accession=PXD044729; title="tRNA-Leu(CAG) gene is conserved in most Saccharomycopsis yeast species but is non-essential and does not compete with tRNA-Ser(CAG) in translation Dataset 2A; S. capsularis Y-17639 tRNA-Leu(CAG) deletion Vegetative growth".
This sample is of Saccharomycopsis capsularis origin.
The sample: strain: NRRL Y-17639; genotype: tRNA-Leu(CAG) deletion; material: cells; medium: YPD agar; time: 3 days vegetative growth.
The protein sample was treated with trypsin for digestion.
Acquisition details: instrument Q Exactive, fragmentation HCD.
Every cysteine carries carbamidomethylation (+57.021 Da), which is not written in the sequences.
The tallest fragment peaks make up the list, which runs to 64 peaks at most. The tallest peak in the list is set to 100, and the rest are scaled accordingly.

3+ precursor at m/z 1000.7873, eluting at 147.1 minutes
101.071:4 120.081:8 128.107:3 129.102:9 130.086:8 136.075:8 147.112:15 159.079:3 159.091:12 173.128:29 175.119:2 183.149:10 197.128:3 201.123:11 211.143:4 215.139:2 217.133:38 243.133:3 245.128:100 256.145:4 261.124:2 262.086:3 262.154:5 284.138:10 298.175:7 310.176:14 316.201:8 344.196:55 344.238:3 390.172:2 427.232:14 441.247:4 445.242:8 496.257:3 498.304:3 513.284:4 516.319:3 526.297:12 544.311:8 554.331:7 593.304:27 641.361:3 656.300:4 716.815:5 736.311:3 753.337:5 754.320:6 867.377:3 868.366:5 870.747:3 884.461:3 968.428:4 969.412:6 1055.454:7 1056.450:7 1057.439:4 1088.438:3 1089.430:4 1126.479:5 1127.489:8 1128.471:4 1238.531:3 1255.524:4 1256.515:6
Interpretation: TVPFVPISGWNGDNM(ox)IEASTN(deam)CPWYK
Confidence: likely
Could also be: TVPFVPISGW(ox)NGDNMIEASTN(deam)CPWYK - unlikely; TVPFVPISGWN(deam)GDNM(ox)IEASTNCPWYK - unlikely
The peaks do not settle the modification site.
Observed mass: 2999.340 Da
Assigned peaks under the best match: 120.08 [imm F] | 129.10 [y1-H2O+] | 130.09 [y1-NH3+] | 136.08 [imm Y] | 147.11 [y1+] | 159.09 [imm W] | 173.13 [a2+] | 201.12 [b2+] | 298.18 [b3+] | 310.18 [y2+] | 344.20 [internal-VPF] | 390.17 [internal-M(ox)IE] | 427.23 [b4-H2O+] | 441.25 [internal-PFVP] | 445.24 [b4+] | 496.26 [y3+] | 516.32 [a5+] | 526.30 [b5-H2O+] | 544.31 [b5+] | 554.33 [internal-PFVPI] | 593.30 [y4+] | 641.36 [b6+] | 736.31 [y5-NH3+] | 753.34 [y5+] | 868.37 [y6+] | 969.41 [y7+] | 1056.45 [y8+] | 1127.49 [y9+] | 1238.53 [y10-H2O+] | 1256.52 [y10+]